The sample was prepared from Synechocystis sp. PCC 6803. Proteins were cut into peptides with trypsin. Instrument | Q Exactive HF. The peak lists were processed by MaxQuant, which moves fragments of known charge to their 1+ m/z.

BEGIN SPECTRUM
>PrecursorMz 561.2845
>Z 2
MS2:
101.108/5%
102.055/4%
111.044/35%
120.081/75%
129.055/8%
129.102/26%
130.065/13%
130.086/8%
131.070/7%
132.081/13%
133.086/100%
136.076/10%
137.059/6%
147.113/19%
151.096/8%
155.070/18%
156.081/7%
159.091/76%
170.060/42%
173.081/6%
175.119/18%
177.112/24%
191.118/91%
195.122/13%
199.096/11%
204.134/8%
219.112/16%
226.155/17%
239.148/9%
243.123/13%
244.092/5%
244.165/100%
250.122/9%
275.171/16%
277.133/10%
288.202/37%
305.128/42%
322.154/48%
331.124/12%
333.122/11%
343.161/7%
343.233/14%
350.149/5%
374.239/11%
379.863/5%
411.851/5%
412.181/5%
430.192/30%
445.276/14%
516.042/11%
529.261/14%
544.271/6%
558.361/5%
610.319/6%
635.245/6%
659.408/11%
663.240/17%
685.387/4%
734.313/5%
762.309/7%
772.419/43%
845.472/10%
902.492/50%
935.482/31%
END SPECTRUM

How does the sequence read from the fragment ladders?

With a charge of 2+, the precursor at m/z 561.2845 amounts to 1120.554 Da as a neutral molecule.

Reading the y ions from the C-terminus, with water plus a proton (19.018) as the start:
y1 147.113: +128.095 = K
y2 244.165: +97.052 = P
y3 343.233: +99.068 = V
y(n) 685.387: +342.154 = a stretch that the mass alone does not identify
y(n) 772.419: +87.032 = S
y(n) 935.482: +163.063 = Y
Step from the final y ion to the whole peptide (MH+): 186.08 = W

That gives WYS[gap 342.154]VPK; these steps do not settle the rest.

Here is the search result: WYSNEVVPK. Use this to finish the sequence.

342.154 Da is NEV, whose residues add up to 342.154.
Calculated mass 1120.555 Da; observed 1120.554 Da.

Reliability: 99%
Peak identities: 101.108 is immonium K | 102.055 is immonium E | 129.102 is y1-H2O | 130.086 is y1-NH3 | 136.076 is immonium Y | 147.113 is y1 | 159.091 is immonium W | 226.155 is y2-H2O | 244.165 is y2 | 322.154 is a2 | 331.124 is internal-SNE | 343.161 is internal-NEV | 343.233 is y3 | 350.149 is b2 | 430.192 is internal-SNEV | 663.240 is b5-NH3 | 685.387 is y6 | 762.309 is b6-NH3 | 772.419 is y7 | 935.482 is y8